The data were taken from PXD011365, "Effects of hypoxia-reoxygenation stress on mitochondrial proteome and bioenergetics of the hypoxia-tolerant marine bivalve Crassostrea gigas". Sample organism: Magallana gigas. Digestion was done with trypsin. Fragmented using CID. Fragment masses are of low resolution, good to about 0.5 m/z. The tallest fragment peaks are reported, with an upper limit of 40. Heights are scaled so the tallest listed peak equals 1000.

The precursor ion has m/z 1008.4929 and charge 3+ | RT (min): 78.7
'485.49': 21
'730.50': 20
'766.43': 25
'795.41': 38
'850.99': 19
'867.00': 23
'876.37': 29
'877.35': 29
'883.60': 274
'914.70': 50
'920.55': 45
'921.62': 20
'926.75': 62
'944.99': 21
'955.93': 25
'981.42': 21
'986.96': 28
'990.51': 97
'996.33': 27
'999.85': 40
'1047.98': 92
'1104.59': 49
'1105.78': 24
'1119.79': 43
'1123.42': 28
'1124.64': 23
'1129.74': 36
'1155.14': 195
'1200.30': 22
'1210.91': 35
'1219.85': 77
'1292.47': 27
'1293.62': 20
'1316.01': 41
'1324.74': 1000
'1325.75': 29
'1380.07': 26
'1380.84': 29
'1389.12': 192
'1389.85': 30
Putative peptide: FVEPLETLDEVYEEIM(ox)DLLEDPRGR (90%)
Mods: oxidation on M16
Theoretical neutral mass: 3022.4481 Da
Error: +2.9 ppm
Bonds covered: 10 of 24
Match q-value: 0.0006
Precursor neutral mass: 3022.457 Da
Matched peaks: 485.49 = y4, 730.50 = y12++, 876.37 = y14++, 990.51 = y16++, 1047.98 = y17++, 1104.59 = y18++, 1155.14 = y19++, 1219.85 = y20++, 1324.74 = y22++, 883.60 = y22+++, 1389.12 = y23++